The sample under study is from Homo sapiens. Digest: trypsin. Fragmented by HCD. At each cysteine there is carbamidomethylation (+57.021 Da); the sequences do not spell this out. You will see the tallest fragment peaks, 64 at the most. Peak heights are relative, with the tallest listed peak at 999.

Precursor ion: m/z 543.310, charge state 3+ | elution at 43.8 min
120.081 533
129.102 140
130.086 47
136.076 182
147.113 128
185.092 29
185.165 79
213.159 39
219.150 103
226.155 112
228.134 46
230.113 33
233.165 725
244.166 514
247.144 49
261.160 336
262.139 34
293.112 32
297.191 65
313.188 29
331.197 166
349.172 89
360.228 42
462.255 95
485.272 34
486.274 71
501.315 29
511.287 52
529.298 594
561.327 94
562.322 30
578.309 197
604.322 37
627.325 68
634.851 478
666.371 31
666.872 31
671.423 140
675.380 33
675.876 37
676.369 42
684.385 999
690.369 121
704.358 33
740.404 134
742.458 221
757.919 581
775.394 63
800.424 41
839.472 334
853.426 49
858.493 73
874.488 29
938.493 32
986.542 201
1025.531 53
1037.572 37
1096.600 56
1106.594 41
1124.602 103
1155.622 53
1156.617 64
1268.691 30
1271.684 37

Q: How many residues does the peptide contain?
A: The peptide is 14 residues long.

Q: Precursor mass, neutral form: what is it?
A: 1626.908 Da; that is (m/z − 1.00728) times 3.

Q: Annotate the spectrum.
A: 120.081 = imm F, 129.102 = y1-H2O+, 130.086 = y1-NH3+, 147.113 = y1+, 185.092 = SP internal, 185.165 = VL-CO internal, 213.159 = VL internal, 219.150 = FV-CO internal, 226.155 = y2-H2O+, 228.134 = LN internal, 233.165 = a2+, 244.166 = y2+, 247.144 = FV internal, 261.160 = b2+, 313.188 = y3-H2O+, 331.197 = y3+, 360.228 = b3+, 511.287 = y5-H2O+, 529.298 = y5+, 578.309 = y10++, 634.851 = y11++, 675.380 = y12-H2O++, 675.876 = y12-NH3++, 684.385 = y12++, 757.919 = y13++, 800.424 = y7+, 1268.691 = y11+

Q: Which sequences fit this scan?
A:
1. IFVLNQLRDPTSPK (99%)

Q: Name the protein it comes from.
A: eIF-2-alpha kinase GCN2 (EIF2AK4, Q9P2K8), residues 948 to 961.

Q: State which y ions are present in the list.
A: y1, y2, y3, y5, y7, y10, y11, y12 and y13.